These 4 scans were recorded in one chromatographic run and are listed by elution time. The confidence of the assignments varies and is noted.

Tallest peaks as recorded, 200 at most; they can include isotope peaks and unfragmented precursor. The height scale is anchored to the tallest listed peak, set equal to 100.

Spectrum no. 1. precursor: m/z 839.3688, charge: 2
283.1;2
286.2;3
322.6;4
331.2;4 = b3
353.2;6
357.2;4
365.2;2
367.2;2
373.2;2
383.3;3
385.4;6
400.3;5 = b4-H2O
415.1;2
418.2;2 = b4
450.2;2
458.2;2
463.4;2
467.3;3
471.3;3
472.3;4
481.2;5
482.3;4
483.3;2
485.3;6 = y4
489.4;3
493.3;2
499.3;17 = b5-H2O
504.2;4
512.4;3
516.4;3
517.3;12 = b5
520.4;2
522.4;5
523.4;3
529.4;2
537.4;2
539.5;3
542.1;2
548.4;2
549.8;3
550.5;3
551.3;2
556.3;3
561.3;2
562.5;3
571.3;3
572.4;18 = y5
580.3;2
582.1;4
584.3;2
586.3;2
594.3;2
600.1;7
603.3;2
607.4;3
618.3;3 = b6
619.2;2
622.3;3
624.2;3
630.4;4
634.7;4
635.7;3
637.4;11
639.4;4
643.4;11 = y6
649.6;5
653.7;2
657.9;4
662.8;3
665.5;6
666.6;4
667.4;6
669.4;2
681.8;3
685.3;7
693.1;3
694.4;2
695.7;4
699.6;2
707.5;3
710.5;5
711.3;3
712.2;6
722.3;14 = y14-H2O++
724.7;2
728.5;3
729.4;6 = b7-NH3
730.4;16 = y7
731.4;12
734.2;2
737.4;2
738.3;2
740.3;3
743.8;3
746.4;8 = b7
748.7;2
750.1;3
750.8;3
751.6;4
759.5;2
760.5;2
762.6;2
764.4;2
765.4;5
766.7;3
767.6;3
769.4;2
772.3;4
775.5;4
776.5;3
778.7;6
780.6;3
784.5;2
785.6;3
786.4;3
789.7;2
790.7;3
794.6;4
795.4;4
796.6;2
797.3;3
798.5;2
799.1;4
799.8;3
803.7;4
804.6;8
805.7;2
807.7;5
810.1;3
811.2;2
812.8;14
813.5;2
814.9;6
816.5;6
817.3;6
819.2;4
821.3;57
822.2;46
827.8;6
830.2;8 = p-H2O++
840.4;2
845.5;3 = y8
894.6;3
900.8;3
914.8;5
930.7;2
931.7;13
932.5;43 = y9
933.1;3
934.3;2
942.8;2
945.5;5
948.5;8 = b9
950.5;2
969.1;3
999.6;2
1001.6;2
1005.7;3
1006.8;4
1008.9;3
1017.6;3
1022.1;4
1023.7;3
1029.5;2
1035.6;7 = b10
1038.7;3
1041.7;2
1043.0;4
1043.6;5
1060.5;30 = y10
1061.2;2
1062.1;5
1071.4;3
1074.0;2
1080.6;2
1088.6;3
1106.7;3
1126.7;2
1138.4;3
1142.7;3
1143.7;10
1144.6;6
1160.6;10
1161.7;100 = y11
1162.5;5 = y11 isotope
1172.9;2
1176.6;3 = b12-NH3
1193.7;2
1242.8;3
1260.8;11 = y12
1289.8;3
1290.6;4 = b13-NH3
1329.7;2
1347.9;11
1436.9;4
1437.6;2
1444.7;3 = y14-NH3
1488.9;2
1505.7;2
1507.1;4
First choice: SENSVTQSDSASNESK[Label:13C(6)15N(2)]
Match probability: 0.99
Protein's organism: Staphylococcus aureus
Observed mass: 1676.723 Da
Residues the ladder does not order: S1-N3, N13-K16

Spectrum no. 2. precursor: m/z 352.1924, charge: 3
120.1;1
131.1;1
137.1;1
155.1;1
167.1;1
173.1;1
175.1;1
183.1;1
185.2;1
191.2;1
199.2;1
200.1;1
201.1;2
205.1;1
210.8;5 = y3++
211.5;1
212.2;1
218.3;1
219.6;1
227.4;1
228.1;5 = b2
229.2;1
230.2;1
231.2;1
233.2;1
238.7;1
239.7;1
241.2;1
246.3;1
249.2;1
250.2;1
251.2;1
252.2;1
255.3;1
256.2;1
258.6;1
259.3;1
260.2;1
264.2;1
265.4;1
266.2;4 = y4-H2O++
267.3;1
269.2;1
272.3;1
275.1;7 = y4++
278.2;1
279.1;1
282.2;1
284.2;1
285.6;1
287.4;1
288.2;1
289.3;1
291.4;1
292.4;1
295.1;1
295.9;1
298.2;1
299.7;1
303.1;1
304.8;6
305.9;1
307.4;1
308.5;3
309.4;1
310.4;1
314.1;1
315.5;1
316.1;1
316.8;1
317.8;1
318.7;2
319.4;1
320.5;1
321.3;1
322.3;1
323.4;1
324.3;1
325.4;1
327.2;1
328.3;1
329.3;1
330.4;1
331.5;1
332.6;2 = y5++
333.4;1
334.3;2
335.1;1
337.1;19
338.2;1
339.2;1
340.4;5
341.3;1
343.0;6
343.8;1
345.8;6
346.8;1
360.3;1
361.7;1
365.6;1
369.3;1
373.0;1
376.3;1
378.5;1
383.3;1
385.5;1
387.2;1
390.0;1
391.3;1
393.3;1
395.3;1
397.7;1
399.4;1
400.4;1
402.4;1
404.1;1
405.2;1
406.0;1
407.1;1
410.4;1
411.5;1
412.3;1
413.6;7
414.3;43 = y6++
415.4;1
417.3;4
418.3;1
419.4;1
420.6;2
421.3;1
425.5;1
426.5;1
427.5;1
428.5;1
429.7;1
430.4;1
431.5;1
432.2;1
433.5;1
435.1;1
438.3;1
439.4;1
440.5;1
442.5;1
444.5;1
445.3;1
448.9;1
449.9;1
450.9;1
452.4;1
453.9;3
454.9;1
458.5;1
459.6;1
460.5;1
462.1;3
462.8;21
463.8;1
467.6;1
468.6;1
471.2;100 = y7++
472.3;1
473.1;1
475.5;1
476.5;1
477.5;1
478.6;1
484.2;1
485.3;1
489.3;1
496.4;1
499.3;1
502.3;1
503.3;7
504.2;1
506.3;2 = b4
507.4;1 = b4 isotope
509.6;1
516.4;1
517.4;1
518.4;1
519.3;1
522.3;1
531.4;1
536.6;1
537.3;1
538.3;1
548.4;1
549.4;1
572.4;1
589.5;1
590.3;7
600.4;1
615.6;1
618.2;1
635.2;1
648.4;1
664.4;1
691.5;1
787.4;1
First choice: INYDEVR[Label:13C(6)15N(4)]K[Label:13C(6)15N(2)]
Match probability: 0.99
Protein's organism: Staphylococcus aureus
Observed mass: 1053.555 Da
Residues the ladder does not order: V6-K8

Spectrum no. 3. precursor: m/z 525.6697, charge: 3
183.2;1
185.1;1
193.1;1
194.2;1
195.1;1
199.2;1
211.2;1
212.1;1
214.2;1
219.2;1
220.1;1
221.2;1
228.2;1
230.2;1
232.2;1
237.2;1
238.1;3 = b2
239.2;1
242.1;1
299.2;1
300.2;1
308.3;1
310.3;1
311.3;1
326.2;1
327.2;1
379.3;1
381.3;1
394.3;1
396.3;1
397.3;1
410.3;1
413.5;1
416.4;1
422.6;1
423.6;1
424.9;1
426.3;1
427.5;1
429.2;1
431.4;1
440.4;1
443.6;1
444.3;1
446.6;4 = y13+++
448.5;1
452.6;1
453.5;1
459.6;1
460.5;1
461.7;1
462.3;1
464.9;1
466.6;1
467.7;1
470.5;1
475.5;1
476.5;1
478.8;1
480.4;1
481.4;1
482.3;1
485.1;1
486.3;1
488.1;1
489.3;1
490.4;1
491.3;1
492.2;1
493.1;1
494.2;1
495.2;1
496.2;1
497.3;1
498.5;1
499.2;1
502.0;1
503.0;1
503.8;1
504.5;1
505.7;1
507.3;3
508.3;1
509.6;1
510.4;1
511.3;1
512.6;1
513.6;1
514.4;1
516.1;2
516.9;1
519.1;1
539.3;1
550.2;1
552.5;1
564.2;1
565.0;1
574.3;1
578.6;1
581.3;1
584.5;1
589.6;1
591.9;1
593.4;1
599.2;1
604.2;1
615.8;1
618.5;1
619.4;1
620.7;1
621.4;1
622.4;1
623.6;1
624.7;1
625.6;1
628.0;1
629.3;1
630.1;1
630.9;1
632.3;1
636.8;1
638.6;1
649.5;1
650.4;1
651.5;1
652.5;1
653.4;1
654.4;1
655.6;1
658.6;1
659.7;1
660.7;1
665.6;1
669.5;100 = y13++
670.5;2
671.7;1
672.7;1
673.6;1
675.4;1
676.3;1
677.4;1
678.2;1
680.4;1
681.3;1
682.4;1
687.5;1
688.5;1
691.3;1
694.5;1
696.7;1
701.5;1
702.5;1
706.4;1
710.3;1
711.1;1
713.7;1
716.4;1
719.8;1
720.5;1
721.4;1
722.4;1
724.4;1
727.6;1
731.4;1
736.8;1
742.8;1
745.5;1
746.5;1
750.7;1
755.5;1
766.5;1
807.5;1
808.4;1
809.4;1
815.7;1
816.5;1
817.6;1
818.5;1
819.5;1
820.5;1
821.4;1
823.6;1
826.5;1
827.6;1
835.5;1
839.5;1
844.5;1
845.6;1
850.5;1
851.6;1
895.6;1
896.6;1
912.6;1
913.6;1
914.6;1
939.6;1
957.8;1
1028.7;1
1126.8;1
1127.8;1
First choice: TK[Label:13C(6)15N(2)]PIVAIVGR[Label:13C(6)15N(4)]PNVGK[Label:13C(6)15N(2)]
Match probability: 0.60
Observed mass: 1573.987 Da

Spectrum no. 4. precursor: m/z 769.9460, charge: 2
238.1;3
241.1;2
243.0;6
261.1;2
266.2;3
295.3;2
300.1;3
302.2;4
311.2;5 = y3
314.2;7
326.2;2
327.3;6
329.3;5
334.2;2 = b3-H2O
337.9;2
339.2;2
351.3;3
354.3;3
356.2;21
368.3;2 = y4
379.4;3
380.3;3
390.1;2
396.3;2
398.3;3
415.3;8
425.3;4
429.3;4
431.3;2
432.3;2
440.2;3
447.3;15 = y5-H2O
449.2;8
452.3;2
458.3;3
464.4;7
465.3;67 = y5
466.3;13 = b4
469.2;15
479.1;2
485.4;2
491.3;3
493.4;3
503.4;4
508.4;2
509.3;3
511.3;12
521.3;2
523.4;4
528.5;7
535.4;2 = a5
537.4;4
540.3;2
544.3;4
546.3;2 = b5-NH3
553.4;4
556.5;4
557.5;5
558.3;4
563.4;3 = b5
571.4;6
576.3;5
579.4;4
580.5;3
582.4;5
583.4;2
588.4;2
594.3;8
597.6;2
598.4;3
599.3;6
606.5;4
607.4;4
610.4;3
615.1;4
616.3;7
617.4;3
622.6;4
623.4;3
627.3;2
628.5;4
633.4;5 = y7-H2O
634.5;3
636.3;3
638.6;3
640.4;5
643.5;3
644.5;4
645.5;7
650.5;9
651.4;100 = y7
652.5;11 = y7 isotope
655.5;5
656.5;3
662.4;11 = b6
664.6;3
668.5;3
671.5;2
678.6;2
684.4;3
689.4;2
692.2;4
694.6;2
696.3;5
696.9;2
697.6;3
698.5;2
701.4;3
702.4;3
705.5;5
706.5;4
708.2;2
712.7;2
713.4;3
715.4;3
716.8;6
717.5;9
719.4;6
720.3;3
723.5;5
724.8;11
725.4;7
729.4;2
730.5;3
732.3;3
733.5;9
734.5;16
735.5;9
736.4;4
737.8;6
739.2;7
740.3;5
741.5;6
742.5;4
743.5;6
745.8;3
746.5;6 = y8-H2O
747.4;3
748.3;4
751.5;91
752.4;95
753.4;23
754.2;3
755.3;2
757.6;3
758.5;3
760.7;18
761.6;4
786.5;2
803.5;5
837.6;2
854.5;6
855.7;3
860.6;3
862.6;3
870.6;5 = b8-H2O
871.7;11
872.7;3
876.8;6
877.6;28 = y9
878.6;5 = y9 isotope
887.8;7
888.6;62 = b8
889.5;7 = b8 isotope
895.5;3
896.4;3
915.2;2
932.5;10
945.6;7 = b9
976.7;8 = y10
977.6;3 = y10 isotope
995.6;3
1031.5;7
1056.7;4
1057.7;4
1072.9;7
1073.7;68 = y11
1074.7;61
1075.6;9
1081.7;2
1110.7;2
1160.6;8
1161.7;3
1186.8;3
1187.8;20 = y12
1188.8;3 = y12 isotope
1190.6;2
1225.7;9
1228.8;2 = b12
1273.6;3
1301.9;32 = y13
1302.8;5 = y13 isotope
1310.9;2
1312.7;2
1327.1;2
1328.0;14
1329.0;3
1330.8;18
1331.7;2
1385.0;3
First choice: TK[Label:13C(6)15N(2)]NNPVLIGEPGVGK[Label:13C(6)15N(2)]
Match probability: 0.99
Observed mass: 1537.877 Da
Residues the ladder does not order: T1-K2, V13-K15

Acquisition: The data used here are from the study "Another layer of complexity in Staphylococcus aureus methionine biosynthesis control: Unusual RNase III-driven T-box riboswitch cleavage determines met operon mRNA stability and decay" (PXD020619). The sample was sourced from Staphylococcus aureus subsp. aureus str. Newman. The proteins had been digested by trypsin. Frag. method: CID. The fragment scans are low resolution (about ±0.5 m/z).